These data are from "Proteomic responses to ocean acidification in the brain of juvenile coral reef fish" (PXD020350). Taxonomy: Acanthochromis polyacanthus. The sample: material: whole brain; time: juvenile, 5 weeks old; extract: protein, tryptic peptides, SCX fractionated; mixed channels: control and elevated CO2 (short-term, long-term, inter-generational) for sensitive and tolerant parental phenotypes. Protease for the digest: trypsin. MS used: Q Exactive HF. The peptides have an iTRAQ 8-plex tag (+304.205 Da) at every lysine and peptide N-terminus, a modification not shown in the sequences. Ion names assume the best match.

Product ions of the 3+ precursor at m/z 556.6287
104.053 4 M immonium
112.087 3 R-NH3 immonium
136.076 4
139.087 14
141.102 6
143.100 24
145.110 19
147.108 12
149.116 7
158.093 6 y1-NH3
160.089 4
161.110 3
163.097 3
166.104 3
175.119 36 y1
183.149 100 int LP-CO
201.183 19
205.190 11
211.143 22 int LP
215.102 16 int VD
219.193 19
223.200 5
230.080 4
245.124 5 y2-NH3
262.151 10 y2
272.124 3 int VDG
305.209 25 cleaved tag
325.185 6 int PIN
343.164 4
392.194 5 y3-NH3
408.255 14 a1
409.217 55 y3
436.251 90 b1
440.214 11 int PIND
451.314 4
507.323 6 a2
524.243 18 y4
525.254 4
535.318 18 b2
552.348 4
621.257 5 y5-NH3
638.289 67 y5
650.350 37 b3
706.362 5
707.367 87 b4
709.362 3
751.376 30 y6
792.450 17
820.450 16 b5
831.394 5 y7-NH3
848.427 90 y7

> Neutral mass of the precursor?
Using (m/z − 1.00728) × 3, the mass is 1666.864 Da.

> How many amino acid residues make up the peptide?
Residues: 12.

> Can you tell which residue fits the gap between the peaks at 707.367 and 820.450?
The gap equals 113.083 and corresponds to leucine or isoleucine (L/I), which has a residue mass of 113.084.

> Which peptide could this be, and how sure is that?
#1 MVDGLPINDFSR 99%